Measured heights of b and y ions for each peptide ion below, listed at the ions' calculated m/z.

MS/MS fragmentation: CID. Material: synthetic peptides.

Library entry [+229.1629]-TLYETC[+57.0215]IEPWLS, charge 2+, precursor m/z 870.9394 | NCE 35
	444.302|13 (b2)
	502.266|360 (y4)
	607.365|13 (b3)
	631.309|107 (y5)
	736.408|80 (b4)
	744.393|13 (y6)
	837.456|53 (b5)
	904.423|27 (y7)
	997.486|40 (b6)
	1005.471|27 (y8)
	1110.570|267 (b7)
	1239.613|1000 (b8)
	1522.745|27 (b10)

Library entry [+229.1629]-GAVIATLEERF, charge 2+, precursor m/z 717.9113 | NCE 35
	287.192|144 (b1)
	322.187|222 (y2)
	358.229|200 (b2)
	397.706|22 (y6^2)
	433.224|44 (y7^2)
	451.230|733 (y3)
	457.297|611 (b3)
	489.766|56 (y8^2)
	539.301|78 (y9^2)
	570.381|544 (b4)
	574.819|78 (y10^2)
	580.273|78 (y4)
	635.372|778 (b10^2)
	641.418|522 (b5)
	693.357|89 (y5)
	742.466|300 (b6)
	794.404|133 (y6)
	855.550|211 (b7)
	865.441|378 (y7)
	978.525|333 (y8)
	984.593|1000 (b8)
	1077.594|167 (y9)
	1113.635|256 (b9)
	1148.631|78 (y10)

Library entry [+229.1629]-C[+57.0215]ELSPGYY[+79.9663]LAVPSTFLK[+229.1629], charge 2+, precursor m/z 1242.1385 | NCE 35
	376.276|80 (y1)
	390.201|20 (b1)
	489.360|30 (y2)
	519.243|110 (b2)
	546.337|10 (y8^2)
	602.879|20 (y9^2)
	632.328|140 (b3)
	636.428|40 (y3)
	719.360|260 (b4)
	724.394|20 (y10^2)
	737.476|30 (y4)
	805.925|30 (y11^2)
	816.412|90 (b5)
	824.508|20 (y5)
	834.436|50 (y12^2)
	873.434|50 (b6)
	882.962|20 (y13^2)
	921.561|1000 (y6)
	926.478|30 (y14^2)
	983.020|40 (y15^2)
	1020.629|130 (y7)
	1036.497|80 (b7)
	1047.542|50 (y16^2)
	1091.666|140 (y8)
	1204.750|130 (y9)
	1279.527|50 (b8)
	1392.611|70 (b9)
	1447.780|30 (y10)
	1463.648|120 (b10)
	1562.716|470 (b11)
	1610.843|30 (y11)
	1659.769|20 (b12)
	1667.865|120 (y12)
	1746.801|10 (b13)
	1764.917|210 (y13)
	1851.949|20 (y14)
	1965.034|30 (y15)

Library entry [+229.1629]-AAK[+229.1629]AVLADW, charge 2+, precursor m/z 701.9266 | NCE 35
	301.207|10 (b1)
	400.773|70 (b4^2)
	450.308|140 (b5^2)
	506.850|220 (b6^2)
	542.368|130 (b7^2)
	551.827|10 (y8^2)
	599.882|1000 (b8^2)
	674.351|20 (y6)
	729.502|10 (b3)
	800.539|10 (b4)
	899.608|20 (b5)
	1012.692|10 (b6)
	1083.729|10 (b7)
	1102.646|10 (y8)

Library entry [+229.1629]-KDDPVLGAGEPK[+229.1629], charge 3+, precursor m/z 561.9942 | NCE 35
	237.168|20 (y2^2)
	301.689|10 (y3^2)
	365.718|10 (y5^2)
	376.276|60 (y1)
	392.724|20 (b5^2)
	394.229|40 (y6^2)
	449.266|150 (b6^2)
	450.771|60 (y7^2)
	473.292|850 (b2)
	477.777|70 (b7^2)
	500.305|20 (y8^2)
	513.295|460 (b8^2)
	541.806|280 (b9^2)
	548.832|50 (y9^2)
	588.319|20 (b3)
	602.371|70 (y3)
	606.327|1000 (b10^2)
	654.854|20 (b11^2)
	659.393|160 (y4)
	685.372|30 (b4)
	730.430|30 (y5)
	784.440|50 (b5)
	787.451|60 (y6)
	897.524|50 (b6)
	954.546|10 (b7)

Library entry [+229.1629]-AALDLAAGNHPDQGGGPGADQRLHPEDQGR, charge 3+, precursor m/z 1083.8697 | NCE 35
	360.199|200 (y3)
	372.244|20 (b2)
	475.226|30 (y4)
	485.328|20 (b3)
	600.355|210 (b4)
	618.316|280 (y10^2)
	688.362|20 (b12^2)
	701.321|80 (y6)
	713.440|50 (b5)
	752.391|10 (b13^2)
	784.477|70 (b6)
	788.385|10 (y14^2)
	816.896|20 (y15^2)
	838.380|50 (y7)
	845.406|10 (y16^2)
	855.514|60 (b7)
	873.917|20 (y17^2)
	912.535|20 (b8)
	914.961|10 (b18^2)
	937.946|240 (y18^2)
	950.479|10 (b19^2)
	951.464|30 (y8)
	995.460|10 (y19^2)
	1007.993|170 (b20^2)
	1026.578|80 (b9)
	1043.986|60 (y20^2)
	1072.022|20 (b21^2)
	1112.516|10 (y21^2)
	1150.073|30 (b22^2)
	1163.637|120 (b10)
	1169.537|10 (y22^2)
	1198.048|30 (y23^2)
	1206.615|20 (b23^2)
	1233.566|50 (y24^2)
	1235.624|150 (y10)
	1260.690|20 (b11)
	1269.085|50 (y25^2)
	1275.144|60 (b24^2)
	1325.627|170 (y26^2)
	1375.717|350 (b12)
	1383.140|60 (y27^2)
	1388.192|50 (b26^2)
	1439.682|40 (y28^2)
	1445.705|1000 (b27^2)
	1475.201|60 (y29^2)
	1503.775|20 (b13)
	1538.245|40 (b29^2)
	1617.818|10 (b15)
	1674.840|20 (b16)
	1874.885|10 (y18)

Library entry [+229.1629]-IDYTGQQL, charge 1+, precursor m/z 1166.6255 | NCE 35
	343.254|50 (b1)
	458.281|590 (b2)
	546.288|10 (y5)
	621.345|290 (b3)
	709.352|10 (y6)
	722.392|340 (b4)
	779.414|240 (b5)
	824.378|20 (y7)
	907.472|830 (b6)
	1035.531|1000 (b7)

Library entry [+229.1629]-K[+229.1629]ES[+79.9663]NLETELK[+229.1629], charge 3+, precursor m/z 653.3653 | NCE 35
	294.218|30 (b1^2)
	358.739|180 (b2^2)
	360.229|20 (y4^2)
	376.276|1000 (y1)
	442.238|40 (b3^2)
	489.360|230 (y2)
	499.260|50 (b4^2)
	555.802|240 (b5^2)
	587.428|50 (b1)
	618.402|160 (y3)
	670.847|20 (b7^2)
	686.334|250 (y9^2)
	716.471|20 (b2)
	719.450|500 (y4)
	735.368|100 (b8^2)
	791.910|70 (b9^2)
	848.493|290 (y5)
	883.469|20 (b3)
	961.577|90 (y6)
	1075.620|210 (y7)
	1242.618|20 (y8)